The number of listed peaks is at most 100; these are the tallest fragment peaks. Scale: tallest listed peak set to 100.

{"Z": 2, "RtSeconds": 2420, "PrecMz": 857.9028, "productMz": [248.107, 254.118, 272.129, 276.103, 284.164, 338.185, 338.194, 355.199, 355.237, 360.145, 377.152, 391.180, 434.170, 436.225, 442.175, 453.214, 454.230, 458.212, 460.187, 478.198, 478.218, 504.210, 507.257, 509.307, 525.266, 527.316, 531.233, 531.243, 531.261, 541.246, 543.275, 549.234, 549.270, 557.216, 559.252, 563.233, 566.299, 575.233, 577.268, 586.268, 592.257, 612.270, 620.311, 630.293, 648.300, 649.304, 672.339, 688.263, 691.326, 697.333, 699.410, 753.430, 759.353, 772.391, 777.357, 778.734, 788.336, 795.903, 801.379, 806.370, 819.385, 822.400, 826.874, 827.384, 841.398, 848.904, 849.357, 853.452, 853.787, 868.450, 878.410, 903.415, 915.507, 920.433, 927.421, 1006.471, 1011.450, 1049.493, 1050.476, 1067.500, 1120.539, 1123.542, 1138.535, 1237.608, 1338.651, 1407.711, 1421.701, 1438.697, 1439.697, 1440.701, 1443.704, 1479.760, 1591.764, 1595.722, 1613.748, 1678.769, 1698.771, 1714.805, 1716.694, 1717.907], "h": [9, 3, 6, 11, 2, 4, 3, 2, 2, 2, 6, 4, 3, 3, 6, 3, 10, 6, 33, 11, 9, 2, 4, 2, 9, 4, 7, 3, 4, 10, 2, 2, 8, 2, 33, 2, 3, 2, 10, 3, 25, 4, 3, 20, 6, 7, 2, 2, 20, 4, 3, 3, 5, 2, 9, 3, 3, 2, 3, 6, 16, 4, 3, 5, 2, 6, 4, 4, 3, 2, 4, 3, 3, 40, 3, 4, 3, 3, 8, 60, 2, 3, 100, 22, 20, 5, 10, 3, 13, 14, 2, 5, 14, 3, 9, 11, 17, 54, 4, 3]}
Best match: TC(pam)TTVAFTQVNSEDK (99%)
Chemical formula: C71H115N19O28S; Calculated mass: 1713.7880 Da; Error: +1.8 ppm; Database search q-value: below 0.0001; Residues the ladder does not order: E13-K15
Interpreted peaks:
a2: 248.107
b2: 276.103
b3: 377.152
y3: 391.180
b4-H2O: 460.187
b4: 478.198
y4: 478.218
a5: 549.270
b5-H2O: 559.252
y5-NH3: 575.233
b5: 577.268
y5: 592.257
a6: 620.311
b6-H2O: 630.293
b6: 648.300
y6: 691.326
b7-H2O: 777.357
y7-H2O: 801.379
y7: 819.385
prec-H2O^2: 848.904
b8-H2O: 878.410
y8-NH3: 903.415
y8: 920.433
b9-H2O: 1006.471
y9-H2O: 1049.493
y9-NH3: 1050.476
y9: 1067.500
y10-H2O: 1120.539
b10: 1123.542
y10: 1138.535
b11: 1237.608
y12: 1338.651
y13-H2O: 1421.701
y13: 1439.697
y13 M+1: 1440.701
y14-H2O: 1595.722
y14: 1613.748
prec: 1714.805

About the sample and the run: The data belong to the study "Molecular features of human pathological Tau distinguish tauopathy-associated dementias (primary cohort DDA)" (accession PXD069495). Origin (species): Homo sapiens. Sample details: material: cerebral cortex; clinical group: chronic traumatic encephalopathy; extract: sarkosyl-insoluble fraction. Proteins were digested with trypsin. The mass spectrometer used for acquisition was timsTOF Pro.